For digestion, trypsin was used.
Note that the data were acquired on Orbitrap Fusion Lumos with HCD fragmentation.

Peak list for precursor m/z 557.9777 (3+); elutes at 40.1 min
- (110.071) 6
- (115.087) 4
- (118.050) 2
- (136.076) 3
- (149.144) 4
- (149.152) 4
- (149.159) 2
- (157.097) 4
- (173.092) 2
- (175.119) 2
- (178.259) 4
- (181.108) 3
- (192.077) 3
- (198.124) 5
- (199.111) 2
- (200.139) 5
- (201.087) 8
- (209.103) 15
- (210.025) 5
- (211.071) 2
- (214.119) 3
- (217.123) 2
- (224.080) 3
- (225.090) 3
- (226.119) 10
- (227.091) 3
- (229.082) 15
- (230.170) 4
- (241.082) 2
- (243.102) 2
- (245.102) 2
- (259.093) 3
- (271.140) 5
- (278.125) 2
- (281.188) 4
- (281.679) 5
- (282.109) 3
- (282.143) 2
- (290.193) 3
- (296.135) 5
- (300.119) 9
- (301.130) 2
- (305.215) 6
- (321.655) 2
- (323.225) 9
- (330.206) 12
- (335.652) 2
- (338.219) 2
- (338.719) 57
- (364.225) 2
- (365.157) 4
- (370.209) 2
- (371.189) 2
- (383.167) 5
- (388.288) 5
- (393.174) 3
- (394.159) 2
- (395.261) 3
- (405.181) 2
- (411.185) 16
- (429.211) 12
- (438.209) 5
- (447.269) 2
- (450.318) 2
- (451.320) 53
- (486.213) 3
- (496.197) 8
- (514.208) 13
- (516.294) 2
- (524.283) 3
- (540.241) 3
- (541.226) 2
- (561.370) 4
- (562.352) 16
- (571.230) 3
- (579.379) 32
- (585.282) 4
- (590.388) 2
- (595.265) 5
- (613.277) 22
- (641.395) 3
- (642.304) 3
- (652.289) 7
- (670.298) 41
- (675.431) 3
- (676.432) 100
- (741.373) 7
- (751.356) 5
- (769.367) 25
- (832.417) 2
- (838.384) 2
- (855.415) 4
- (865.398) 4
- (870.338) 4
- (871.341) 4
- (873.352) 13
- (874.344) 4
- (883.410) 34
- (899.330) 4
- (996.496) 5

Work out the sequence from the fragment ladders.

The precursor at m/z 557.9777 with charge 3+ has a neutral mass of 1670.911 Da.

Take water plus a proton (19.018) as the start and read the y series from the C-terminus:
y1 451.320: +432.302 = K(+304.21)
y2 579.379: +128.059 = Q
y3 676.432: +97.053 = P
MH+ exceeds the last y ion by 995.49, corresponding to a gap, left open

b series, N-terminal residue first, counted from a proton (1.007):
b2 209.103: +208.096 = a mass that would fit A + H
b3 296.135: +87.032 = S
b4 383.167: +87.032 = S
b5 514.208: +131.041 = M
b6 613.277: +99.069 = V
b7 670.298: +57.021 = G
b8 769.367: +99.069 = V
b9 883.410: +114.043 = N
b10 996.496: +113.086 = L/I
Between the last b ion and the whole peptide (MH+ - H2O): 657.41 = a gap, left open

Partial sequence: [gap 208.096]SSMVGVNLPQK(tmtpro). Mass does not tell L from I, so L stands for either.

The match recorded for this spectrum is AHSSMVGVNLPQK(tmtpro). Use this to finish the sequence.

208.096: AH, 208.096 by calculation
Calculated mass 1670.910 Da; observed 1670.911 Da.

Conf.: near certain
Fragment matches: imm. H 110.071, VG internal 157.097, a2+ 181.108, PQ-CO internal 198.124, b2+ 209.103, VN internal 214.119, PQ internal 226.119, GVN internal 271.140, b3-H2O+ 278.125, y2-NH3++ 281.679, y2++ 290.193, b3+ 296.135, cleaved tag 305.215, y3-NH3++ 330.206, b7++ 335.652, y3++ 338.719, b4-H2O+ 365.157, VGVN internal 370.209, b4+ 383.167, y4++ 395.261, SSMV internal 405.181, y1+ 451.320, a5+ 486.213, b5-H2O+ 496.197, b5+ 514.208, y2-H2O+ 561.370, y2-NH3+ 562.352, y2+ 579.379, a6+ 585.282, b6-H2O+ 595.265, b6+ 613.277, a7+ 642.304, b7-H2O+ 652.289, b7+ 670.298, y3+ 676.432, a8+ 741.373, b8-H2O+ 751.356, b8+ 769.367, a9+ 855.415, b9-H2O+ 865.398, b9+ 883.410, b10+ 996.496